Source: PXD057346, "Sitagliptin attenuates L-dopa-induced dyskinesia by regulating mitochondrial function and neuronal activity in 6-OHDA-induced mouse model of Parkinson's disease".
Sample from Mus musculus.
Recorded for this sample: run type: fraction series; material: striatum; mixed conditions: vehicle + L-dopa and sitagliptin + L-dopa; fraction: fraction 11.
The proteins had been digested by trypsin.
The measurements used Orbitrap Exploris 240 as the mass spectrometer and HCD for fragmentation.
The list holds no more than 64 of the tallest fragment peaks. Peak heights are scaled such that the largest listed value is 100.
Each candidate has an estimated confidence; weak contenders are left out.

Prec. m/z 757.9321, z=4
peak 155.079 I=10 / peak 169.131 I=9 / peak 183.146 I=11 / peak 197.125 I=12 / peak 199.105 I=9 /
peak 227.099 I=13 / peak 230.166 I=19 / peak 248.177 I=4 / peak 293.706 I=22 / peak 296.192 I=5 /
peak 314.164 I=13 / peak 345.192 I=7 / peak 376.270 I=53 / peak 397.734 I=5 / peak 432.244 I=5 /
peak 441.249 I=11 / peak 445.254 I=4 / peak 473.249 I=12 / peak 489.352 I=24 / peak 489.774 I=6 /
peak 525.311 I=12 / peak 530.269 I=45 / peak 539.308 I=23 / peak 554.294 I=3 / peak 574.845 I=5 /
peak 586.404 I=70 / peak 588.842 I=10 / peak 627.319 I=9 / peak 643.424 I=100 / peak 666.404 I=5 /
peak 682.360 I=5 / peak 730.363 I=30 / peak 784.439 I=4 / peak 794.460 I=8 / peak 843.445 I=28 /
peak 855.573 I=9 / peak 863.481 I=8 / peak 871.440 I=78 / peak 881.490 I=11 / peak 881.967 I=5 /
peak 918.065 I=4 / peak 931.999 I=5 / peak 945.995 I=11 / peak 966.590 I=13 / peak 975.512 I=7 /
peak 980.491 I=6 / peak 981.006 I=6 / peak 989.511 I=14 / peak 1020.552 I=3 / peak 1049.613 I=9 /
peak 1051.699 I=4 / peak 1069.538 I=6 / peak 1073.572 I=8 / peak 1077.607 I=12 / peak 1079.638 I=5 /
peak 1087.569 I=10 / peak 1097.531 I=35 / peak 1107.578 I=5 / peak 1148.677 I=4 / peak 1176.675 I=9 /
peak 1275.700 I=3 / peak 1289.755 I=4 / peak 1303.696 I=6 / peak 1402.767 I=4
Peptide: (tmt)-DQGPMLPEPPK(tmt)NQSPVVLGPIK(tmt) [99%]
Elemental formula: C129[13C]12H233N30[15N]3O37S
Precursor error: -13.4 ppm
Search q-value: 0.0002
Protein: Microtubule-associated protein 6 (Map6, Q7TSJ2)
Organism: Mus musculus
Annotation:
y1	376.270
y2	489.352
y3	586.404
y3^2+	293.706
y4	643.424
y6	855.573
y8	1051.699
y13^2+	918.065
y14^2+	966.590
y16^2+	1079.638
b1	345.192
b2	473.249
b3	530.269
b4	627.319
b6	871.440
b8	1097.531
b12^2+	881.967
b13^2+	945.995
b14^2+	989.511
b16^2+	1087.569
b14-NH3^2+	981.006
a2	445.254
a6	843.445
a8	1069.538
internal GP	155.079
internal PV-CO	169.131
internal PV	197.125
internal PE-CO	199.105
internal PE	227.099
internal PVV	296.192
internal PPK(tmt)N	666.404
internal PK(tmt)NQS	784.439
internal PPK(tmt)NQ	794.460
internal PPK(tmt)NQS	881.490
tag ion	230.166